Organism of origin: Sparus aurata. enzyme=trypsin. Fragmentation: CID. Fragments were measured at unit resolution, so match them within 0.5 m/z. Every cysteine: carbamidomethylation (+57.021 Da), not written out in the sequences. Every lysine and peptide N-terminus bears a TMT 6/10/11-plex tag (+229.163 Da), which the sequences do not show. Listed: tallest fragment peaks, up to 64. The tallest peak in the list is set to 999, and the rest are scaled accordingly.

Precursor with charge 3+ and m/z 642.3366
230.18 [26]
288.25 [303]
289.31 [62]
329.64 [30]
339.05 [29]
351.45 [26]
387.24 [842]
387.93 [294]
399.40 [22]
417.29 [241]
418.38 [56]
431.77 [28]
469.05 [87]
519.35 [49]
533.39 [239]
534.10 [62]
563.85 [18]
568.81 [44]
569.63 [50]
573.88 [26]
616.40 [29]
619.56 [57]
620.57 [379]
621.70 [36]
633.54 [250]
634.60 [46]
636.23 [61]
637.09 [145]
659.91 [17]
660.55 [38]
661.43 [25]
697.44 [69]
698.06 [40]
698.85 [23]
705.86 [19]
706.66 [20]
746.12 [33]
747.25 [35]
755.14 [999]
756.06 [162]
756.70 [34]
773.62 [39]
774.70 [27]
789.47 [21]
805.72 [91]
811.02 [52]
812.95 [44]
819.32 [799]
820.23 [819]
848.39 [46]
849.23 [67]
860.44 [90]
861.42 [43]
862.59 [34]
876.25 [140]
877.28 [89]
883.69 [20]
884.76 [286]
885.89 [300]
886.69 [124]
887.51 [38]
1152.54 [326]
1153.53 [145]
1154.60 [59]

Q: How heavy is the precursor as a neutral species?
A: In daltons, 1923.988, from (m/z − 1.00728) × 3.

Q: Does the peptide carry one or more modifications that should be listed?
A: None to report.

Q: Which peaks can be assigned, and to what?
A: y2+ +LR = 288.25; y3+ +E = 417.29; y5+ +QD = 660.55; y6+ +E = 789.47; y7+ +A = 860.44; y9+ +YE = 1152.54; y11++ +KD = 812.95; b3+ +AKD = 773.62; b3++ = 387.24; b4++ +Y = 469.05; b5++ +E = 533.39; b7++ +AE = 633.54; b8++ +Q = 697.44; b9++ +D = 755.14; b10++ +E = 819.32; b11++ +L = 876.25; y3+ 13C = 418.38; y7+ 13C = 861.42; y9+ 13C = 1153.53

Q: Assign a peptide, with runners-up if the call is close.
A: AKDYEAEQDELR
Estimated probability: 99%

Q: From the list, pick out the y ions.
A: y2, y3, y5, y6, y7, y9 and y11.